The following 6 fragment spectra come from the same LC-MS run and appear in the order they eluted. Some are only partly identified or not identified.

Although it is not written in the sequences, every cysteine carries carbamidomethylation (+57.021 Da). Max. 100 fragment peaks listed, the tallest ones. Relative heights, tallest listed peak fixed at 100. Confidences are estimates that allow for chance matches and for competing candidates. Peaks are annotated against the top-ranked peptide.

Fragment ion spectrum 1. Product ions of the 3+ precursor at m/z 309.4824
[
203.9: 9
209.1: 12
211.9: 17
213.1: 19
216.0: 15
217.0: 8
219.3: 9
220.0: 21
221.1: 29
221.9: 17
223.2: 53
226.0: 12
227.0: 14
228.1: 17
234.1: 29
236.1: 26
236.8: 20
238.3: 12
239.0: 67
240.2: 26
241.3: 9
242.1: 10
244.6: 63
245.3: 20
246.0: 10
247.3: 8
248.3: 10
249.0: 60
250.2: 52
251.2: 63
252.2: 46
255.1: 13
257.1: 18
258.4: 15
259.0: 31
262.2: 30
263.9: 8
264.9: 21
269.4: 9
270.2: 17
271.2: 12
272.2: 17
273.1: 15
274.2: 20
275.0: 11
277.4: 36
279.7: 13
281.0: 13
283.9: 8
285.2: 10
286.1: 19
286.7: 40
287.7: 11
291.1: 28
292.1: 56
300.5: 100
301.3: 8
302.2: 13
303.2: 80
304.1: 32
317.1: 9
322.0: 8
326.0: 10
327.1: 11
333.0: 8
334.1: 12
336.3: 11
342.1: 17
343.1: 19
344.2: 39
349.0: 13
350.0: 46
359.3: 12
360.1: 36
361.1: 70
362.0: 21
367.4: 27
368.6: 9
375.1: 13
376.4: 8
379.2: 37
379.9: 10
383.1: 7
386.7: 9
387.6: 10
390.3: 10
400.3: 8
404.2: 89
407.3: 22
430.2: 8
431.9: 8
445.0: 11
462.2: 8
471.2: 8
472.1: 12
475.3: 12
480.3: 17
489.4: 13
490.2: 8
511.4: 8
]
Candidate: unknown

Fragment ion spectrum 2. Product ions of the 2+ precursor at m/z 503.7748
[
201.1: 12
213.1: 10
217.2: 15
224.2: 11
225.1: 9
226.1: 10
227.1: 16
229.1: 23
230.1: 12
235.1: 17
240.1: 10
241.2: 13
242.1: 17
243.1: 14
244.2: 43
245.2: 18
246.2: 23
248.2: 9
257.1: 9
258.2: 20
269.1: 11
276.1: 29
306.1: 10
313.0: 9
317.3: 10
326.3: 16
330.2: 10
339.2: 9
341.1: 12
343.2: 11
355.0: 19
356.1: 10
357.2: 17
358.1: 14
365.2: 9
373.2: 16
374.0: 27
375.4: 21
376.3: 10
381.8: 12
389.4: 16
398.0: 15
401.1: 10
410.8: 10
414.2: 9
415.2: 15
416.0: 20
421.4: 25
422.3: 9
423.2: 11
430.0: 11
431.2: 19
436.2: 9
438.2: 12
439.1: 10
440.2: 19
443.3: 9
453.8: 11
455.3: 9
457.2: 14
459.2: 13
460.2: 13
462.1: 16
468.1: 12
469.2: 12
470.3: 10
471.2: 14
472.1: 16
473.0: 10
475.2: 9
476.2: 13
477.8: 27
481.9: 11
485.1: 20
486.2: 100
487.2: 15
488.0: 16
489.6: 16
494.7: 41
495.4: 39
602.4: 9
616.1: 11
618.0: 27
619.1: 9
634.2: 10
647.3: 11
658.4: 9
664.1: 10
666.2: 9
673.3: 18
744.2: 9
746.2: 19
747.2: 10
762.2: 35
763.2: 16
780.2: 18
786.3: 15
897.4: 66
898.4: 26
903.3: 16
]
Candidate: no reliable match

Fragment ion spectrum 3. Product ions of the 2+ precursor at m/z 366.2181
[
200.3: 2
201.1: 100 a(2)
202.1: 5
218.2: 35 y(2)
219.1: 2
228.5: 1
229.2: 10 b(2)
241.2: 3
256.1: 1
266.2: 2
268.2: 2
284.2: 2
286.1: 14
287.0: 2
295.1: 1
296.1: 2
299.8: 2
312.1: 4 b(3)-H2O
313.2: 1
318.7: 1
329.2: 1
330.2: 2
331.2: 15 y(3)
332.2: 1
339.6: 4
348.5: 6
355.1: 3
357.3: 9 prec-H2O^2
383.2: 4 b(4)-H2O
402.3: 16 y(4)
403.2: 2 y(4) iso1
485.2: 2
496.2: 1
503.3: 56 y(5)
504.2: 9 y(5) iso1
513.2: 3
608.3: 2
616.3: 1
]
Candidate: DLTAIAK
ID confidence: 0.90
Intensity explained: 79%
Residues the ladder does not order: D1-L2, A6-K7

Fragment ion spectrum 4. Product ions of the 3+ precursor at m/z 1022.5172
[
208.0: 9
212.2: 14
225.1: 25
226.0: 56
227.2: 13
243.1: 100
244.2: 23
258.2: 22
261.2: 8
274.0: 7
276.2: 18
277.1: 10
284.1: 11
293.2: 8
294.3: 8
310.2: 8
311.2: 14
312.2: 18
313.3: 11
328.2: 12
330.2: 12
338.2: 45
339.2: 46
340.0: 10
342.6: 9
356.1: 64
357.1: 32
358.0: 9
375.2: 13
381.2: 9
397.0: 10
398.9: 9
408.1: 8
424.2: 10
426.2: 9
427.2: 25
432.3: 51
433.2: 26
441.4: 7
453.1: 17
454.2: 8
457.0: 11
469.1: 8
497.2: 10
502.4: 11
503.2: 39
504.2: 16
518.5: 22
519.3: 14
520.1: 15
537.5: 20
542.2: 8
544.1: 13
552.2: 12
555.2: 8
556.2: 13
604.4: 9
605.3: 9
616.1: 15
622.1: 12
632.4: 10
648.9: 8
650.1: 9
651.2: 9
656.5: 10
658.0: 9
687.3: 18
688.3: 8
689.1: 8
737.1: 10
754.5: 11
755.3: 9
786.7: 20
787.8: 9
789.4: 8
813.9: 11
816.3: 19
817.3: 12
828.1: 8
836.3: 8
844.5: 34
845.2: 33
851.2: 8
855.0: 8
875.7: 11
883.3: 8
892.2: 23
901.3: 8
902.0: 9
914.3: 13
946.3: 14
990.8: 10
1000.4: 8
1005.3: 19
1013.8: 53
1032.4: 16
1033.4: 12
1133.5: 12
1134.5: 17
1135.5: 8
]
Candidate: unidentified

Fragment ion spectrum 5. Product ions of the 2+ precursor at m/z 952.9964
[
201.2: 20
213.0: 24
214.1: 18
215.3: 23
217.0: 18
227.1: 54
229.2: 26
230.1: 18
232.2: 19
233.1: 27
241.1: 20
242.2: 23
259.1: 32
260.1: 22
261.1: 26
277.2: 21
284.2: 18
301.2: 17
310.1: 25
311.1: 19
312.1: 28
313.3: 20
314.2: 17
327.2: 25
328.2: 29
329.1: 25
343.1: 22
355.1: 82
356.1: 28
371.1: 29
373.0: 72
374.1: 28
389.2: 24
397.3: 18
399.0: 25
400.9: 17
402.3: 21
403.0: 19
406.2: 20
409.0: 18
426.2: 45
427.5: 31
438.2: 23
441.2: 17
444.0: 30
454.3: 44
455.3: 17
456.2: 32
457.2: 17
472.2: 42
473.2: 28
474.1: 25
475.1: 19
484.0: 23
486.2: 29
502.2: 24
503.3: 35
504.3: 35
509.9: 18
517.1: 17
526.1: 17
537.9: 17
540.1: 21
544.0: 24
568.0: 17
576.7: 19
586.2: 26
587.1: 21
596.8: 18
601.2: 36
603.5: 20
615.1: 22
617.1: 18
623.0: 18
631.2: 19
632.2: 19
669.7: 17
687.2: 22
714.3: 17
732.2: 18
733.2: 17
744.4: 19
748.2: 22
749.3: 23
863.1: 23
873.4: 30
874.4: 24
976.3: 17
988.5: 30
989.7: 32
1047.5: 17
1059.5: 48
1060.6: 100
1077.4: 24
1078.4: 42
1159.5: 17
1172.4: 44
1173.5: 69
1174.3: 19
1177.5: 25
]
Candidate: unknown

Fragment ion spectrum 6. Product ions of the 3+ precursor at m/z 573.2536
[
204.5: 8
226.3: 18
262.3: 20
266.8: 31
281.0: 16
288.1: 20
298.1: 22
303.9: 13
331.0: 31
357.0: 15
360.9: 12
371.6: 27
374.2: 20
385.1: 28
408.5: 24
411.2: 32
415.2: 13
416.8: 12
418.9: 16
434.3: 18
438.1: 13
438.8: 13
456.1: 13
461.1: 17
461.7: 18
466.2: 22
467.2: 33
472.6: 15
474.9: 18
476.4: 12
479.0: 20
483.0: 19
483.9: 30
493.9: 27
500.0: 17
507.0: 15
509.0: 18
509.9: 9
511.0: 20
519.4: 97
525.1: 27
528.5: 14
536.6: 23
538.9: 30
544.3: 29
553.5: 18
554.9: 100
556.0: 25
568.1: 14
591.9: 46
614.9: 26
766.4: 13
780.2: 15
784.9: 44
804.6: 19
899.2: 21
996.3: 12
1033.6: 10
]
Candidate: not identified

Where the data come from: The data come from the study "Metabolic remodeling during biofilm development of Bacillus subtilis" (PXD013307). This sample is of Bacillus subtilis subsp. subtilis NCIB 3610 = ATCC 6051 = DSM 10 origin. Experimental condition: strain: NCIB 3610; material: pellicle biofilm cells; time: 28 h. Digestion of the proteins employed trypsin. MS2 fragmentation method: HCD. Fragment m/z values are accurate only to about 0.5.